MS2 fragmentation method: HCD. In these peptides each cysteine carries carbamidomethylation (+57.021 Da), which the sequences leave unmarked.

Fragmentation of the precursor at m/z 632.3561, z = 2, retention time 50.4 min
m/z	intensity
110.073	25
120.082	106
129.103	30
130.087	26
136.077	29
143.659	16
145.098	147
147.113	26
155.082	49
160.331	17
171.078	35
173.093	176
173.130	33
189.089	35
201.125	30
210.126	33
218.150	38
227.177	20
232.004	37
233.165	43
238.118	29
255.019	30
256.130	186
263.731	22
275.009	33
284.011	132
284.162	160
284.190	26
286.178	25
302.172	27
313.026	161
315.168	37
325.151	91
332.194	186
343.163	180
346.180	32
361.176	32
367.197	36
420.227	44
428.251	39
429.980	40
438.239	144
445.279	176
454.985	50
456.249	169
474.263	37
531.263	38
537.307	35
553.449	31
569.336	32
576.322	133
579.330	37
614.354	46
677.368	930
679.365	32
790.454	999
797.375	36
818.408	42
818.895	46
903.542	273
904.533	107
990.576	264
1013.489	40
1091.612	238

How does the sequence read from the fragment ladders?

In neutral form, the 2+ precursor at m/z 632.3561 has a mass of 1262.698 Da.

From the C-terminus, the y series, with water plus one proton (19.018) as its origin:
y1 147.113: +128.095 = K
y2 218.150: +71.037 = A
y3 332.194: +114.044 = N
y4 445.279: +113.085 = L/I
y5 576.322: +131.043 = M
y6 677.368: +101.046 = T
y7 790.454: +113.086 = L/I
y8 903.542: +113.088 = L/I
y9 990.576: +87.034 = S
y10 1091.612: +101.036 = T
End of the y ladder to MH+: 172.09 = tentatively A + T, order unknown

For the b series, read from the N-terminus and start from a proton (1.007):
b2 173.093: +172.086 = tentatively A + T, order unknown
b4 361.176: +188.083 = tentatively S + T, order unknown
b5 474.263: +113.087 = L/I

These steps get as far as [172.086 Da]TSLLTMLNAK, leaving the gaps open. L is written for L/I.

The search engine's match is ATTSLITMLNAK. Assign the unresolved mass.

AT accounts for the 172.086 gap (calc. 172.085).
The whole peptide comes to 1262.690 Da, against 1262.698 measured.

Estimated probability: 0.99
Interpreted peaks: y1-H2O 129.103, y1-NH3 130.087, a2 145.098, y1 147.113, b2-H2O 155.082, int. TS-H2O 171.078, b2 173.093, int. TS 189.089, y2-NH3 201.125, y2 218.150, int. LI 227.177, b3-H2O 256.130, int. TSL-H2O 284.162, int. TSL 302.172, y3-NH3 315.168, y3 332.194, b4-H2O 343.163, int. ITM 346.180, b4 361.176, y4-NH3 428.251, y4 445.279, b5-H2O 456.249, b5 474.263, y10-H2O++ 537.307, b6-H2O 569.336, y5 576.322, y6 677.368, y7 790.454, y8 903.542, y9 990.576, y10 1091.612